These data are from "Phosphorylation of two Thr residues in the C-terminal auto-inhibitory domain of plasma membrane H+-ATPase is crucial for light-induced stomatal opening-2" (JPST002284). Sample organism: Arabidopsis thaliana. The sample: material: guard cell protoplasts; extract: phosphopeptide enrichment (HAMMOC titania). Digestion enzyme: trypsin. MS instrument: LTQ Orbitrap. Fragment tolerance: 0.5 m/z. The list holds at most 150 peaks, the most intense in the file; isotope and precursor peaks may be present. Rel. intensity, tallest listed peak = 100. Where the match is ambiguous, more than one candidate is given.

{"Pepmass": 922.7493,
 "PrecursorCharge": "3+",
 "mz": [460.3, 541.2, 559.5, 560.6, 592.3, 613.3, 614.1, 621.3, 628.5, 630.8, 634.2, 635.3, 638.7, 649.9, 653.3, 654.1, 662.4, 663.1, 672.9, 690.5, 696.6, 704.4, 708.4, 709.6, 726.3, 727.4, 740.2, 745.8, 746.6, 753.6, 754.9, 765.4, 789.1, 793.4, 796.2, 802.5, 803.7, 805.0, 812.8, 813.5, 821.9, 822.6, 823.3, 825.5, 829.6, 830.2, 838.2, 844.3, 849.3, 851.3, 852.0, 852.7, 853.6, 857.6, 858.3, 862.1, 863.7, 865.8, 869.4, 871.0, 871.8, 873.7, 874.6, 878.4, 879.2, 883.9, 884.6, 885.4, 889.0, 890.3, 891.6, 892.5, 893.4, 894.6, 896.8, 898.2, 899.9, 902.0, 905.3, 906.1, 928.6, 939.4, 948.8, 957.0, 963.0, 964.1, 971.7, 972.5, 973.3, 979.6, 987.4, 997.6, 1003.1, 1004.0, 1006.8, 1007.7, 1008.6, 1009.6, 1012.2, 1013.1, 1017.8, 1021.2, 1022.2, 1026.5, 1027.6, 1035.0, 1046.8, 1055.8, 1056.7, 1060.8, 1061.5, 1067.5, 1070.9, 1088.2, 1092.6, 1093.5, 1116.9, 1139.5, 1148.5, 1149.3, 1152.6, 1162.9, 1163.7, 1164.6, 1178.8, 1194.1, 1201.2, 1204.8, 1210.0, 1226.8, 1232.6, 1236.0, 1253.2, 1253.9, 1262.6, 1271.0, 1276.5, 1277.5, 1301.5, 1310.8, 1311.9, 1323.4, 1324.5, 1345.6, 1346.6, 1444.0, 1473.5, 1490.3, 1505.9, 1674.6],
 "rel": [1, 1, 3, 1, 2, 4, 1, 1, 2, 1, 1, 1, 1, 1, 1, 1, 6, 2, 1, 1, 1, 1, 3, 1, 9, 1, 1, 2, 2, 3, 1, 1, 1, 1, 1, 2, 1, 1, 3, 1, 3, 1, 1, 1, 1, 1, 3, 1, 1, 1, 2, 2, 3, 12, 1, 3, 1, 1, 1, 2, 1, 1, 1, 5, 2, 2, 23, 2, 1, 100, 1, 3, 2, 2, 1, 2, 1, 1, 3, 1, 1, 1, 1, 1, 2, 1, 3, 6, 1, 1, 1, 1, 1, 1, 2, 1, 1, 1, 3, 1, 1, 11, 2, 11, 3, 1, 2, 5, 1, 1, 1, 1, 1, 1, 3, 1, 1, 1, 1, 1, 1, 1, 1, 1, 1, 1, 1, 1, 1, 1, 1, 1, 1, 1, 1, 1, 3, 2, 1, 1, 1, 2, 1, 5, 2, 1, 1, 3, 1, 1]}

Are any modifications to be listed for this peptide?
Yes, it bears phosphorylation on S14 and phosphorylation on S21.

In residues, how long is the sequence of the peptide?
26 residues.

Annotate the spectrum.
- y5, 559.5
- y6 +S[Phospho], 726.3
- y9 +SNV, 1026.5
- y12++ +PSI, 662.4
- y15++ +ALS[Phospho], 838.2
- b9, 892.5
- b11 +SL, 1092.6
- b13 +AL, 1276.5
- b20++, 1021.2
- y6-H3PO4, 628.5
- y6-H2O, 708.4
- y12-H3PO4++, 613.3
- y14-H3PO4++, 753.6
- b14-H3PO4, 1345.6
- b17-H3PO4++, 821.9
- b17-H2O++, 862.1
- b20-H3PO4++, 972.5
- b20-H2O++, 1012.2
- b21-H3PO4++, 1055.8
- p-H3PO4+++, 890.3
- y5 isotope, 560.6
- y6-H2O isotope, 709.6
- b9 isotope, 893.4
- y9 isotope, 1027.6
- b11 isotope, 1093.5
- b13 isotope, 1277.5
- b14-H3PO4 isotope, 1346.6

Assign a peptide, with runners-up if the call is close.
KYGQDGGSVSLALS[Phospho]PSISNVS[Phospho]PNSNK 90%; else KYGQDGGSVSLALS[Phospho]PSISNVSPNS[Phospho]NK 5%
The site of the modification is ambiguous.

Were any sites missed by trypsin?
It contains 1, located after K1.